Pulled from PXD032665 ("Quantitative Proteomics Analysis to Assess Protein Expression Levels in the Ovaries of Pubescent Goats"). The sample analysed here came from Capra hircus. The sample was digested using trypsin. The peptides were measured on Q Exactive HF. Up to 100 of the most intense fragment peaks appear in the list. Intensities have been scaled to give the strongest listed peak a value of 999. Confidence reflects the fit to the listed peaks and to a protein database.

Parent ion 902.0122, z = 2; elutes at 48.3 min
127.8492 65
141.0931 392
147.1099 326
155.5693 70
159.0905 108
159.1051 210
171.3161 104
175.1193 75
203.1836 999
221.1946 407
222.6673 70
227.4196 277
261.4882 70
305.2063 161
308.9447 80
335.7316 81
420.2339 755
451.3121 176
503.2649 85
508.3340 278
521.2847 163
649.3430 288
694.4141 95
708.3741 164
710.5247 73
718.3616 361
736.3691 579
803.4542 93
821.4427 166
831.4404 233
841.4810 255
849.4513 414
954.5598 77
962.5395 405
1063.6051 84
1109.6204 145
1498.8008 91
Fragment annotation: y1 +K[iTRAQ8plex] at 451.3121; y2 +G at 508.3340; y3 +W at 694.4141; y4 +F at 841.4810; y5 +I at 954.5598; b1 +[iTRAQ8plex]-D at 420.2339; b2 +T at 521.2847; b3 +Q at 649.3430; b4 +S at 736.3691; b5 +I at 849.4513; b6 +I at 962.5395; b7 +F at 1109.6204; b2-H2O at 503.2649; b4-H2O at 718.3616; b5-H2O at 831.4404; a4 at 708.3741; Imm-W at 159.0905
Best match: [iTRAQ8plex]-DTQSIIFWGK[iTRAQ8plex], 75%
Precursor neutral mass: 1802.010 Da